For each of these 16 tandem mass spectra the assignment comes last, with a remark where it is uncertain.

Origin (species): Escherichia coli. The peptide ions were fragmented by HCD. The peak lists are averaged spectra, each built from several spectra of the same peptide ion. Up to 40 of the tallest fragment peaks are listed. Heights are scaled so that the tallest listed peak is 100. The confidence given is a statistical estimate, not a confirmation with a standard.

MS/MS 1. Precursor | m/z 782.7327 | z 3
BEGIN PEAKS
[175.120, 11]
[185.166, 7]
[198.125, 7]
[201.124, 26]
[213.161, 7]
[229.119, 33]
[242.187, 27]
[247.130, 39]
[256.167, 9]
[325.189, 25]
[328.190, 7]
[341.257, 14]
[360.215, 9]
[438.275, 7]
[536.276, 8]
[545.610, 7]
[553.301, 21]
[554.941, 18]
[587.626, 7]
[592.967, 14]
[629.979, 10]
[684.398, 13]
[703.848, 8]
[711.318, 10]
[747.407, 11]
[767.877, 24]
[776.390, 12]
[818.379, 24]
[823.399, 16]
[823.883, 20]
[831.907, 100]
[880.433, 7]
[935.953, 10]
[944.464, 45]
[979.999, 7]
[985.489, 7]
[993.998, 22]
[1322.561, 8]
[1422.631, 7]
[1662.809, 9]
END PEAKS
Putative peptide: LKVYAGN(+0.98)EHNHAAQQPQVLDI
Est. probability: 85%
Other candidates: LKVYAGNEHN(+0.98)HAAQQPQVLDI, 10%
Peak labels under the best match: int. VL-CO at 185.17, int. VL at 213.16, y2-H2O at 229.12, b2 at 242.19, y2 at 247.13, int. PQV at 325.19, int. VLD at 328.19, b3 at 341.26, y3 at 360.22, int. PQVL at 438.28, int. PQVLD at 553.30, y6 at 684.40, b13++ at 703.85, b7 at 747.41, b14++ at 767.88, b15-NH3++ at 823.40, b15++ at 831.91, b16++ at 880.43, b17-NH3++ at 935.95, b17++ at 944.46, b18-NH3++ at 985.49, b18++ at 994.00, b15 at 1662.81

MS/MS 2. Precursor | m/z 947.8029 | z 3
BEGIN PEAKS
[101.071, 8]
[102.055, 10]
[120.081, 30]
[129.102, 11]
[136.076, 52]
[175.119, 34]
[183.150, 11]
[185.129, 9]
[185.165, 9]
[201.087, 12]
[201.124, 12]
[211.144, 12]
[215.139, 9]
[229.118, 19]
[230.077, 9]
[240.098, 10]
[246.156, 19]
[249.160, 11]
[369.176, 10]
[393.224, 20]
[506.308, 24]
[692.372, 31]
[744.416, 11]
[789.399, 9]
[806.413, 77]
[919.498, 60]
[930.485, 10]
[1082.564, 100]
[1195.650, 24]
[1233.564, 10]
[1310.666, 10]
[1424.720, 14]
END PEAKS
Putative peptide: LDEQFSAELAELANDIYLNGELFAR
Est. probability: 99%
Peak labels: imm Q at 101.07, imm E at 102.06, imm F at 120.08, imm Y at 136.08, y1 at 175.12, int. LA at 185.13, int. AE at 201.09, a2 at 201.12, b2 at 229.12, int. ND at 230.08, y2 at 246.16, y3 at 393.22, y4 at 506.31, y6 at 692.37, y7 at 806.41, y8 at 919.50, y9 at 1082.56, y10 at 1195.65, b11 at 1233.56, y11 at 1310.67, y12 at 1424.72

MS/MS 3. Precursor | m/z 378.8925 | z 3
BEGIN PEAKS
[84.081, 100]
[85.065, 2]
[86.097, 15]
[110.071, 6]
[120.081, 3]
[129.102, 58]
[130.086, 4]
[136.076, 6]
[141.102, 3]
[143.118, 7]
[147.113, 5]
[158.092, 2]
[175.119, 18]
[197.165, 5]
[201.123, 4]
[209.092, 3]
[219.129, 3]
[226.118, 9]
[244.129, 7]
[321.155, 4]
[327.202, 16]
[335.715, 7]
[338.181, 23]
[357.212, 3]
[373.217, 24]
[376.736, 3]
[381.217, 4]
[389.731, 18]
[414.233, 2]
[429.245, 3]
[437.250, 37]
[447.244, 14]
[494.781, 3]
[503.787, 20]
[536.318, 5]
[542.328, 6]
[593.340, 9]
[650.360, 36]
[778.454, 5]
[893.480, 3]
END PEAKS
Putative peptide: KLDKGGVVYR
Est. probability: 99%
Peak labels: imm K-NH3 at 84.08, imm L/I at 86.10, imm Y at 136.08, y1-NH3 at 158.09, y1 at 175.12, y3++ at 219.13, int. DK at 244.13, y2-NH3 at 321.16, y2 at 338.18, b3 at 357.21, parent-NH3+++ at 373.22, y7-NH3++ at 381.22, y7++ at 389.73, int. LDKG at 414.23, y3 at 437.25, y8++ at 447.24, y9-H2O++ at 494.78, y9++ at 503.79, y4 at 536.32, b5 at 542.33, y5 at 593.34, y6 at 650.36, y7 at 778.45, y8 at 893.48

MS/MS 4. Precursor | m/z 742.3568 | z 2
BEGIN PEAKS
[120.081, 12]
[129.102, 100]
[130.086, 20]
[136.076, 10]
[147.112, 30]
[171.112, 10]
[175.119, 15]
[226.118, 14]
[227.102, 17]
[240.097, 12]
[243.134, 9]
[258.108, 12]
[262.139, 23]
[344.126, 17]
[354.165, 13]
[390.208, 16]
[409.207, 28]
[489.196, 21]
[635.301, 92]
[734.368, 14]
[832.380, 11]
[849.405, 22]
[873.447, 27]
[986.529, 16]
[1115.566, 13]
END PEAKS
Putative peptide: KNNSEYIPEFDK
Est. probability: 90%
Peak labels: imm F at 120.08, y1-H2O at 129.10, y1-NH3 at 130.09, imm Y at 136.08, y1 at 147.11, b2-NH3 at 226.12, int. PE at 227.10, y2 at 262.14, y3 at 409.21, int. PEFD at 489.20, y5 at 635.30, b7-NH3 at 832.38, b7 at 849.41

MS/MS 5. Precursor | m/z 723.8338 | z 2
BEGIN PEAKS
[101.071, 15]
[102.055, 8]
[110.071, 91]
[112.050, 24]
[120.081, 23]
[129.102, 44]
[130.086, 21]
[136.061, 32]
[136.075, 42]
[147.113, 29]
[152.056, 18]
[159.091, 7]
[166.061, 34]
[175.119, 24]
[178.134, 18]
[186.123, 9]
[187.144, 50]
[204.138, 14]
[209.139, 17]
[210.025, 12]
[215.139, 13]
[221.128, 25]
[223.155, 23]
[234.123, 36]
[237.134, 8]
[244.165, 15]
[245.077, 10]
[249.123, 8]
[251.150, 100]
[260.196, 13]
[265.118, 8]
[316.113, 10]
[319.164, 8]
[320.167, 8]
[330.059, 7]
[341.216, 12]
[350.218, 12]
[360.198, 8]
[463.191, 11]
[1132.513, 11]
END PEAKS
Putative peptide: LHVDEAMM(+15.99)DEIK
Est. probability: 50%
Other candidates: LHVDEAM(+15.99)MDEIK, 40%
Peak labels under the best match: imm E at 102.06, imm H at 110.07, y1-H2O at 129.10, y1-NH3 at 130.09, y1 at 147.11, a2 at 223.16, b2 at 251.15, y2 at 260.20, int. DEA at 316.11, b3 at 350.22, b8-H2O++ at 463.19, y10-CH4SO at 1132.51

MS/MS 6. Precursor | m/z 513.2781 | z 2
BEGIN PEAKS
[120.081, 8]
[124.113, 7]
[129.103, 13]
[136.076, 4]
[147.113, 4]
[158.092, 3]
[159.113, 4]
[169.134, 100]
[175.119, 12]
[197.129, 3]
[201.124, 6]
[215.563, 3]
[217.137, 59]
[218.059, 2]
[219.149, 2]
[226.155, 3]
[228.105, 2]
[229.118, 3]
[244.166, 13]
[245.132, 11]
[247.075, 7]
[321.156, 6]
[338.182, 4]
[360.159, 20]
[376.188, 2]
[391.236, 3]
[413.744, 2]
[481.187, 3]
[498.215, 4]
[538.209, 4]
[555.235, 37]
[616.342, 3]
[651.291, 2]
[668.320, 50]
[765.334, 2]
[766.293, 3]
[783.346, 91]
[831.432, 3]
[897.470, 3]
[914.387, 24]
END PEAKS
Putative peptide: KMEVFFPK
Est. probability: 90%
Peak labels: imm F at 120.08, y1-H2O at 129.10, y1 at 147.11, y2-H2O at 226.16, y2 at 244.17, y3 at 391.24, b6-NH3 at 765.33, y7 at 897.47

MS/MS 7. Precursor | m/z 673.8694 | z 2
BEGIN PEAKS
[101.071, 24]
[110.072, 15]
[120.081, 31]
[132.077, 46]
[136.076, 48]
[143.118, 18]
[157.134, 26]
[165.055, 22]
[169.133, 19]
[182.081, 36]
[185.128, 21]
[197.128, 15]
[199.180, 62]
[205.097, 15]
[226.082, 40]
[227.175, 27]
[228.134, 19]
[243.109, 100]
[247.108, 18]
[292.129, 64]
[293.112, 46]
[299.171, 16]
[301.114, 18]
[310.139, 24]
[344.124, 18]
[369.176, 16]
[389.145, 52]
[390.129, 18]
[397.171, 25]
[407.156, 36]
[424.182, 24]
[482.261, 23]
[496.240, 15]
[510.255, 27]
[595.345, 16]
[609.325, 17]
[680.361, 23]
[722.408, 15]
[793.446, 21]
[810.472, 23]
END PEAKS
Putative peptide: LLGNELVAINQY
Est. probability: 90%
Peak labels: imm Q at 101.07, imm Y at 136.08, y1 at 182.08, a2 at 199.18, b2 at 227.18, y2-H2O at 292.13, y2-NH3 at 293.11, int. AIN at 299.17, int. GNE at 301.11, y2 at 310.14, y3-NH3 at 407.16, y3 at 424.18, b5-NH3 at 510.26, b7-NH3 at 722.41, b8-NH3 at 793.45, b8 at 810.47

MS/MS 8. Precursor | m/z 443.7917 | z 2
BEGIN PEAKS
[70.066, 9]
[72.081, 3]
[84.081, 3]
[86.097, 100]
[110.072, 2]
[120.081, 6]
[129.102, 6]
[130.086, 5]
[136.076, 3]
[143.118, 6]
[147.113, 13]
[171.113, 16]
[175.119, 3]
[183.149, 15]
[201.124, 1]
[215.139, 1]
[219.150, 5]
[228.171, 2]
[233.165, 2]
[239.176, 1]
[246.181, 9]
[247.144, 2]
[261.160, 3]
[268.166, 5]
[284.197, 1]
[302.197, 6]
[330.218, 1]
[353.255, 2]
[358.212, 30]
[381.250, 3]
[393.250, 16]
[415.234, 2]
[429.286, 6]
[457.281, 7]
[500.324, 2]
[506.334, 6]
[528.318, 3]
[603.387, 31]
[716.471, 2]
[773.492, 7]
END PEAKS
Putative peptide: LGLPLFVK
Est. probability: 99%
Peak labels: imm P at 70.07, imm V at 72.08, imm K-NH3 at 84.08, imm L/I at 86.10, imm F at 120.08, y1-H2O at 129.10, y1-NH3 at 130.09, a2 at 143.12, y1 at 147.11, b2 at 171.11, int. FV-CO at 219.15, y2-H2O at 228.17, int. LF-CO at 233.17, y2 at 246.18, int. FV at 247.14, int. LF at 261.16, int. GLP at 268.17, b3 at 284.20, y5++ at 302.20, a4 at 353.26, int. PLF at 358.21, b4 at 381.25, y3 at 393.25, int. PLFV at 457.28, y4 at 506.33, y5 at 603.39, y6 at 716.47, y7 at 773.49

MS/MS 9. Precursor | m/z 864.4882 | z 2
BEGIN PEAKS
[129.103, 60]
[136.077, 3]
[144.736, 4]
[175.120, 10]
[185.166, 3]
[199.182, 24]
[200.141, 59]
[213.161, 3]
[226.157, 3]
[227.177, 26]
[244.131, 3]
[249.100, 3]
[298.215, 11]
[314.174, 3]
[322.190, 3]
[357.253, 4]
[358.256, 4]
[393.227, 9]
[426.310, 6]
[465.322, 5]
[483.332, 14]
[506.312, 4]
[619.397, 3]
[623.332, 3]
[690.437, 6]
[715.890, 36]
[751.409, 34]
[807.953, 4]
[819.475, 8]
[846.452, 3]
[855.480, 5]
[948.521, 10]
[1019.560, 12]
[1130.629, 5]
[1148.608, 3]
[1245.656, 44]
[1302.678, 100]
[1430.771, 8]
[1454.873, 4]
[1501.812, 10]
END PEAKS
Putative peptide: LIAKGPEAEEALIAFR
Est. probability: 99%
Peak labels: y1 at 175.12, a2 at 199.18, int. AK at 200.14, b2 at 227.18, b3 at 298.22, int. EAL at 314.17, y2 at 322.19, y3 at 393.23, b4 at 426.31, b5-H2O at 465.32, b5 at 483.33, y4 at 506.31, y5 at 619.40, y11++ at 623.33, y6 at 690.44, y13++ at 715.89, y14++ at 751.41, y15++ at 807.95, y7 at 819.48, y8 at 948.52, y9 at 1019.56, y10 at 1148.61, y11 at 1245.66, y12 at 1302.68, y13 at 1430.77, y14 at 1501.81

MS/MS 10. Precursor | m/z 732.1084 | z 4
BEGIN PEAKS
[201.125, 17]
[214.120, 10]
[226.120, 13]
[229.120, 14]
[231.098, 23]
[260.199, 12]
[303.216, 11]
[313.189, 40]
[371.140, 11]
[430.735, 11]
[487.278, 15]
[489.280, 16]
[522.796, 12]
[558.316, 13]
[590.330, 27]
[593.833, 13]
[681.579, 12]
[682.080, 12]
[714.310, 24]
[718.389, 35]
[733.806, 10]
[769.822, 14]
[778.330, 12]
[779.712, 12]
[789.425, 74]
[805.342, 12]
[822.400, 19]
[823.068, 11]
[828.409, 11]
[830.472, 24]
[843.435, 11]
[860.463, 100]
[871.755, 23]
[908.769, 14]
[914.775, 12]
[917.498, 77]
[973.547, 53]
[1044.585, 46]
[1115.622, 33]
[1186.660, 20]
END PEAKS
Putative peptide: LAQMQQLSHQDDDSAAAAALAAQTGERK
Est. probability: 90%
Peak labels: int. LS at 201.13, int. AAA at 214.12, y2 at 303.22, b3 at 313.19, y8++ at 430.74, y9++ at 487.28, y4 at 489.28, y10++ at 522.80, y11++ at 558.32, y5 at 590.33, y12++ at 593.83, y6 at 718.39, y7 at 789.43, y8-NH3 at 843.44, y8 at 860.46, y25+++ at 871.76, y9 at 973.55, y10 at 1044.59, y11 at 1115.62, y12 at 1186.66

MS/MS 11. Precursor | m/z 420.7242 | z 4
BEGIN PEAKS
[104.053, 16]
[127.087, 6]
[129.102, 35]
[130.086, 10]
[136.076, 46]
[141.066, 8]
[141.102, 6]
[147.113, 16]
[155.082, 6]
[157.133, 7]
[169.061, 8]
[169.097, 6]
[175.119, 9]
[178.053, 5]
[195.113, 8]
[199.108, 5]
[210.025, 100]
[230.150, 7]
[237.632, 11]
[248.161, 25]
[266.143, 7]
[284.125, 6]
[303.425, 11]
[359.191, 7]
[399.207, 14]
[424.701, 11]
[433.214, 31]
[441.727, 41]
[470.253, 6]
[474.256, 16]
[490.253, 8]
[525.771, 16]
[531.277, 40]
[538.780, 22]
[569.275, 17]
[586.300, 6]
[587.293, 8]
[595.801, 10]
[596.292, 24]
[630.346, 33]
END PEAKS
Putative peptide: KYNYKGQPAVGPETK
Est. probability: 99%
Peak labels: int. GP-CO at 127.09, y1-H2O at 129.10, y1-NH3 at 130.09, imm Y at 136.08, int. PA-CO at 141.10, y1 at 147.11, int. GP at 155.08, int. PA at 169.10, y2-H2O at 230.15, y4++ at 237.63, y2 at 248.16, y5++ at 266.14, int. GPE at 284.13, y3-H2O at 359.19, b7-NH3++ at 433.21, b7++ at 441.73, y4 at 474.26, b8++ at 490.25, b9++ at 525.77, y5 at 531.28, b4 at 569.28, y6 at 630.35

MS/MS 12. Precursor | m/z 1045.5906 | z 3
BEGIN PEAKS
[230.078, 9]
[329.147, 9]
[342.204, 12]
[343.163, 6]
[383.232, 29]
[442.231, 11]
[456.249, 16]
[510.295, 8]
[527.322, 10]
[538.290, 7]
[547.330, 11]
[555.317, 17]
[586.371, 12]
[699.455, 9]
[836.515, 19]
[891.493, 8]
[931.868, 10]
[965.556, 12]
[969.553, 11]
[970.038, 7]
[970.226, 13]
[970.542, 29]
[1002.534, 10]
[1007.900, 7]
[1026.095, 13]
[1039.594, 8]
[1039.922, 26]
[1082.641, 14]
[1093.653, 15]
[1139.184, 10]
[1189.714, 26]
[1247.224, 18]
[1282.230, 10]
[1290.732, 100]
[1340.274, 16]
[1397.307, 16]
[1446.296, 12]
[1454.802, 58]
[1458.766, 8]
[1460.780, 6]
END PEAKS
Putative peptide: LIDNVSDTLILRPLISYDKEHIINLAR
Est. probability: 99%
Peak labels: int. DN at 230.08, int. DNV at 329.15, b3 at 342.20, int. IDN at 343.16, int. IDNV at 442.23, b4 at 456.25, a5 at 527.32, b5-NH3 at 538.29, y9++ at 547.33, b5 at 555.32, y5 at 586.37, y6 at 699.46, y7 at 836.52, y15++ at 891.49, y24+++ at 931.87, y8 at 965.56, y16++ at 969.55, y26+++ at 1007.90, y17++ at 1026.10, parent-H2O+++ at 1039.59, parent-NH3+++ at 1039.92, y18++ at 1082.64, y9 at 1093.65, y19++ at 1139.18, y20++ at 1189.71, y21++ at 1247.22, y22-NH3++ at 1282.23, y22++ at 1290.73, y23++ at 1340.27, y24++ at 1397.31, y25-NH3++ at 1446.30, y25++ at 1454.80, y12 at 1458.77

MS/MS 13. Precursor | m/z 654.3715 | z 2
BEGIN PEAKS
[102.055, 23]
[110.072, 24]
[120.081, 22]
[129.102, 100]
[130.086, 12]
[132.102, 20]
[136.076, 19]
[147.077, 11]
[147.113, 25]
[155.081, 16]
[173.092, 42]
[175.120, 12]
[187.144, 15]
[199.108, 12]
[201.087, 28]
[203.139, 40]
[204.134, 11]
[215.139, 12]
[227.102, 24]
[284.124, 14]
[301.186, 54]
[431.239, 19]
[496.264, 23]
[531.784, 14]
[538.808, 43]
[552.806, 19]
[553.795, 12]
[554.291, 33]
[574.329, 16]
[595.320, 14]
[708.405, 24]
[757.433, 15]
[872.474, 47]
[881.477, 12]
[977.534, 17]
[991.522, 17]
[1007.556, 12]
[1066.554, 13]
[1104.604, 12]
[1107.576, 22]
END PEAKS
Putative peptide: KLYAAFEALPGK
Est. probability: 90%
Peak labels: imm E at 102.06, imm F at 120.08, y1-H2O at 129.10, y1-NH3 at 130.09, imm Y at 136.08, y1 at 147.11, y2 at 204.13, y3 at 301.19, b10++ at 552.81, b9 at 1007.56, y10 at 1066.55, b10 at 1104.60

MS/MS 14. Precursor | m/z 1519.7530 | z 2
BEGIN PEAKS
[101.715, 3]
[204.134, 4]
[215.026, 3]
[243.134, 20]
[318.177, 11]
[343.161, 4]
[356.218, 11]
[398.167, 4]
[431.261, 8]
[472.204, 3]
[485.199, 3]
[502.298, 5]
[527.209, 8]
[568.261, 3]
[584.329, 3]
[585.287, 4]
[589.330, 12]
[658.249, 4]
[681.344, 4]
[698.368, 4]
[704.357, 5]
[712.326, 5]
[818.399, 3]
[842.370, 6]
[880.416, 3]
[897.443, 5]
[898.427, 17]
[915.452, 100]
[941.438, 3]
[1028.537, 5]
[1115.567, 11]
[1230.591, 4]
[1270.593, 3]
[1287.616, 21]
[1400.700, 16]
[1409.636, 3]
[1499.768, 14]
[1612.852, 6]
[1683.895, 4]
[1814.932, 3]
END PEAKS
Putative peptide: LEIIDNPNDAEMAIVLGDSIPNDSALNGK
Est. probability: 99%
Peak labels: y2 at 204.13, b2 at 243.13, y3 at 318.18, int. IDN at 343.16, b3 at 356.22, int. PNDA at 398.17, y4 at 431.26, int. PNDSA at 485.20, y5 at 502.30, int. PNDAE at 527.21, b5 at 584.33, y6 at 589.33, int. PNDAEM at 658.25, b6-NH3 at 681.34, b6 at 698.37, y7 at 704.36, y8 at 818.40, y9-H2O at 897.44, y9-NH3 at 898.43, y9 at 915.45, y10 at 1028.54, y11 at 1115.57, y12 at 1230.59, y13-NH3 at 1270.59, y13 at 1287.62, y14 at 1400.70, b13-NH3 at 1409.64, y15 at 1499.77, y16 at 1612.85, y17 at 1683.90, y18 at 1814.93

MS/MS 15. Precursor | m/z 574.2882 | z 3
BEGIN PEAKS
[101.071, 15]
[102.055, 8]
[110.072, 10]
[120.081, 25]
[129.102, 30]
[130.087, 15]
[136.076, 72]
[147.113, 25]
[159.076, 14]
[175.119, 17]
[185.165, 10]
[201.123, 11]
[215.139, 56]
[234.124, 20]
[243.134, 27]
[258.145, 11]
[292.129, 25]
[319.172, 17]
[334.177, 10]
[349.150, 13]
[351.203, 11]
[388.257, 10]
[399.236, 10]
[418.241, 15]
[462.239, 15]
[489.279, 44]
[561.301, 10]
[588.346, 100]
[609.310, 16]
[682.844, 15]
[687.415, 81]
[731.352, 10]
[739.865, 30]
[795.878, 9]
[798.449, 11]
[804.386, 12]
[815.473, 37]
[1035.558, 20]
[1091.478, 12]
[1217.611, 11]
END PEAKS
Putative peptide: LENFSDQDRIDLQK
Est. probability: 90%
Peak labels: imm Q at 101.07, imm E at 102.06, imm F at 120.08, y1-H2O at 129.10, y1-NH3 at 130.09, y1 at 147.11, a2 at 215.14, b2 at 243.13, y2-NH3 at 258.15, int. NFS at 349.15, y3 at 388.26, y10++ at 609.31, y11++ at 682.84, y12-NH3++ at 731.35, y12++ at 739.87, y13-NH3++ at 795.88, y13++ at 804.39, y10 at 1217.61

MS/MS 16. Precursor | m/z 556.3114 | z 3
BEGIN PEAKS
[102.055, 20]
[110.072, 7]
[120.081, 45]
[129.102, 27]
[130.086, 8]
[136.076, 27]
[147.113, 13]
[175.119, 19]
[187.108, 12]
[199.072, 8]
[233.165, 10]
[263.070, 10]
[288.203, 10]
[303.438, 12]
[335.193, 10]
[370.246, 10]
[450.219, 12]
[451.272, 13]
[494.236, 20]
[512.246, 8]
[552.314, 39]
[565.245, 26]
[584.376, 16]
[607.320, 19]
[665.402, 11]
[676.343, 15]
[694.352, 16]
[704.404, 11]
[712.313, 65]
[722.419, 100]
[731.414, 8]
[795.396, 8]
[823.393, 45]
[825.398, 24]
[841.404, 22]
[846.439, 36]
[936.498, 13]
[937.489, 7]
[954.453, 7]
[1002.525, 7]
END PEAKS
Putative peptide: KLQTLM(+15.99)DVGLTYIR
Est. probability: 99%
Peak labels: imm Y at 136.08, y1 at 175.12, int. M(+15.99)D at 263.07, y2 at 288.20, b3 at 370.25, y3 at 451.27, y4 at 552.31, b5 at 584.38, y5 at 665.40, y6-H2O at 704.40, y6 at 722.42, b6 at 731.41, b7 at 846.44, b9 at 1002.53